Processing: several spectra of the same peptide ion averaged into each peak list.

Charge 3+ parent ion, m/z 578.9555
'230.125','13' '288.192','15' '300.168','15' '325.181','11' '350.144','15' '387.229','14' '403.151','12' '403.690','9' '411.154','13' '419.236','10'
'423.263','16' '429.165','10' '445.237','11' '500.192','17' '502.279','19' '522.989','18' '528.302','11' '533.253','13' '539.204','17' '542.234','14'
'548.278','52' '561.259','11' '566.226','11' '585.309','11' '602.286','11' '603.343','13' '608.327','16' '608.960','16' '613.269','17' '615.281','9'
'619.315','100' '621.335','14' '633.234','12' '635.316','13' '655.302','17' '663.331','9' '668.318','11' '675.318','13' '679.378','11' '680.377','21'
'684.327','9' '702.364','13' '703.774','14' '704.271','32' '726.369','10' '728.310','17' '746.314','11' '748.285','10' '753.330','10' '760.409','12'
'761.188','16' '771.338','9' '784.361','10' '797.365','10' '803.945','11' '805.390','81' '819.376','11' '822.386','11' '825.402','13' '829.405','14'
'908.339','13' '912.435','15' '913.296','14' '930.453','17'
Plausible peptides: {"LWSETEALWAEMLR": "near certain, 99%"}
Modifications: none
Calculated mass: 1733.8447 Da
Matched intensity: 34%
Order not shown by the fragments: L1-W2, S3-E6, A7-L8, L13-R14
Explained peaks:
ion	m/z
y2	288.192
y3	419.236
y4	548.278
y5	619.315
y6	805.390
b2	300.168
b6	746.314
b8	930.453
y5-NH3	602.286
b6-H2O	728.310
b8-H2O	912.435
internal-WSE	403.151

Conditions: Source organism: Zea mays. Acquired with CID fragmentation.